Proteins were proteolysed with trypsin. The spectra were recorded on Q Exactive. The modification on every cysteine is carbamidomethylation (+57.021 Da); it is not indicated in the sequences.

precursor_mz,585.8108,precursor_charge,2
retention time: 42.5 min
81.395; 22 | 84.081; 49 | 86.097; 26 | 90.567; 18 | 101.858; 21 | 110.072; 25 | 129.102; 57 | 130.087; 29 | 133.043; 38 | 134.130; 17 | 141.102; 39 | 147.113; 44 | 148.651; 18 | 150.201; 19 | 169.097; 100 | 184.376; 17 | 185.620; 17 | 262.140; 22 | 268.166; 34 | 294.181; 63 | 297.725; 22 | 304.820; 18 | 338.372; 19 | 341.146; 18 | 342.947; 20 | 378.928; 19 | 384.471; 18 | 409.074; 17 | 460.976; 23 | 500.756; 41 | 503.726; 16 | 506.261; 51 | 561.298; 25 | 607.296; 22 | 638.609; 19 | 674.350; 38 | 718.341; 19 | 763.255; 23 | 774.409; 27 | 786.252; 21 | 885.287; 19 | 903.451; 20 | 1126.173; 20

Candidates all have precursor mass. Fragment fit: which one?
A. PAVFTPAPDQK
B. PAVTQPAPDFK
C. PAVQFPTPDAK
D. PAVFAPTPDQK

Candidate B.

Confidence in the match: 99%
Assignments:
84.081  imm K-NH3
129.102  y1-H2O
130.087  y1-NH3
141.102  a2
147.113  y1
169.097  b2
268.166  b3
294.181  y2
506.261  y4
674.350  y6
903.451  y8